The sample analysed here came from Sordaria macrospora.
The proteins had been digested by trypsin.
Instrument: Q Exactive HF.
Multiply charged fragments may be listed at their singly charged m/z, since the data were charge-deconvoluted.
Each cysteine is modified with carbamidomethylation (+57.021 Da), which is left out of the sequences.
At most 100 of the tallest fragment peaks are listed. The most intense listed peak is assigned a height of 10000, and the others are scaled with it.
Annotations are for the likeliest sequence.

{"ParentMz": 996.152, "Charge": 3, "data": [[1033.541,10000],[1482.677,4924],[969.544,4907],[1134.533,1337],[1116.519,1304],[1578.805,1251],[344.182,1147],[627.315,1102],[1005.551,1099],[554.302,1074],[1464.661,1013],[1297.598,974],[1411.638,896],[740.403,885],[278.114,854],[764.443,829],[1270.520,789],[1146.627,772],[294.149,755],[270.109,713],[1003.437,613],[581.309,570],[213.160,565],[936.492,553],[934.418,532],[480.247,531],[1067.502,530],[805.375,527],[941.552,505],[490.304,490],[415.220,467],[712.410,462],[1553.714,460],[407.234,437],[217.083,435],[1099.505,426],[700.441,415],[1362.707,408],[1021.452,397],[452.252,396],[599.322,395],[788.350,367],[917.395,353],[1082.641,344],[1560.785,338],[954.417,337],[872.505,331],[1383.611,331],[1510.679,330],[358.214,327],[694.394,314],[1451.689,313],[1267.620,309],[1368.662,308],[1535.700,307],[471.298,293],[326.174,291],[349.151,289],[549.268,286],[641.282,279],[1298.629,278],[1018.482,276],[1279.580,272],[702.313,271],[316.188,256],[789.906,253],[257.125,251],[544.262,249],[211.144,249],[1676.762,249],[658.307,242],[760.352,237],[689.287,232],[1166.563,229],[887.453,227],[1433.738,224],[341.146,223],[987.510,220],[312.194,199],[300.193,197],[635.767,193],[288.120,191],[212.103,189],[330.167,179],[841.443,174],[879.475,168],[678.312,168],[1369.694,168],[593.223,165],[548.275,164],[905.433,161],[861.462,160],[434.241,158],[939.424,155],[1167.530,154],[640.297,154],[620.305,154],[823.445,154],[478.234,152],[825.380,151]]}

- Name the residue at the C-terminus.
  Lysine, written K.

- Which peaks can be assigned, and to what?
  1033.541: y9, 1482.677: b13, 969.544: y9-CH4SO, 1134.533: b10, 1116.519: b10-H2O, 627.315: PGS[+27.9949]PIF internal, 554.302: y4, 1464.661: b13-H2O, 1297.598: b11, 1411.638: b12, 278.114: YN internal, 764.443: y6, 1146.627: y10, 294.149: y2, 270.109: PGS[+27.9949] internal, 1003.437: b9-H2O, 213.160: b2, 936.492: y8, 934.418: b8, 480.247: PGS[+27.9949]PI internal, 805.375: b7, 490.304: y4-CH4SO, 1553.714: b14, 407.234: y3, 217.083: SE internal, 700.441: y6-CH4SO, 1362.707: y12, 1021.452: b9, 788.350: b7-NH3, 917.395: b8-NH3, 358.214: PIF internal, 1535.700: b14-H2O, 471.298: PIFI internal, 326.174: S[+27.9949]PI internal, 349.151: YNA internal, 641.282: b6-NH3, 1279.580: b11-H2O, 257.125: NAA internal, 544.262: b5, 211.144: IP internal, 658.307: b6, 1433.738: y13, 300.193: b3, 288.120: ASE internal, 330.167: LSE internal, 879.475: y7, 861.462: y7-H2O, 640.297: b6-H2O, 478.234: SLYN internal

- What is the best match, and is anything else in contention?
  VLSEDNFESLYNAAASEIPGS[+27.9949]PIFIM[+15.9949]K
Assignment confidence: 90%